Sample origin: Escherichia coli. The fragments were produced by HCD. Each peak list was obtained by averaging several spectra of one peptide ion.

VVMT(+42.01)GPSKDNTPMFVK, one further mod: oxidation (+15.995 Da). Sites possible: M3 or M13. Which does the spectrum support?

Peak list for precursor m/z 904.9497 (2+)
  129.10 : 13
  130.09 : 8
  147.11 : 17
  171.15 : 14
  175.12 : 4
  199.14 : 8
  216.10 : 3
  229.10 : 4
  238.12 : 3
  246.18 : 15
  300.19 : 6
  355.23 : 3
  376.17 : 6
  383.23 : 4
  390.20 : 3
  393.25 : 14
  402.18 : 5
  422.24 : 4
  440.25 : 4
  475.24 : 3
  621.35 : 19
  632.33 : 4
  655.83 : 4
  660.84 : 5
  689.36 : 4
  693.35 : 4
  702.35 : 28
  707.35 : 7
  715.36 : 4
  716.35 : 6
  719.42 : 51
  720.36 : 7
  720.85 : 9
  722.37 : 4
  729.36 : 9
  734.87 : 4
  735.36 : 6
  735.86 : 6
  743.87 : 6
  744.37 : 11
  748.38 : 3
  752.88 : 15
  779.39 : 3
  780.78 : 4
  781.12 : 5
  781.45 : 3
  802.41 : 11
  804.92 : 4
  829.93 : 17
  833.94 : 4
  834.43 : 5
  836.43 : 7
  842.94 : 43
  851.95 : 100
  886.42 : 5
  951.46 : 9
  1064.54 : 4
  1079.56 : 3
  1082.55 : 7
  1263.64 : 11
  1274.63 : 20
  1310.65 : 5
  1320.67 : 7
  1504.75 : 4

It is on M3, making the peptide VVM(+15.99)T(+42.01)GPSKDNTPMFVK. Modification at M3 explains y5 at 621.35, y8 at 951.46 and y11 at 1263.64; modification at M13 does not.

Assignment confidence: 99%
Peak assignments:
- y1 +K, 147.11
- y2 +V, 246.18
- y3 +F, 393.25
- y5 +PM, 621.35
- y7 +NT, 836.43
- y8 +D, 951.46
- y9 +K, 1079.56
- y11 +PS, 1263.64
- y11++, 632.33
- y12 +G, 1320.67
- y12++, 660.84
- b2 +VV, 199.14
- y1-H2O, 129.10
- y1-NH3, 130.09
- a2, 171.15
- internal PMF, 376.17
- internal PMFV, 475.24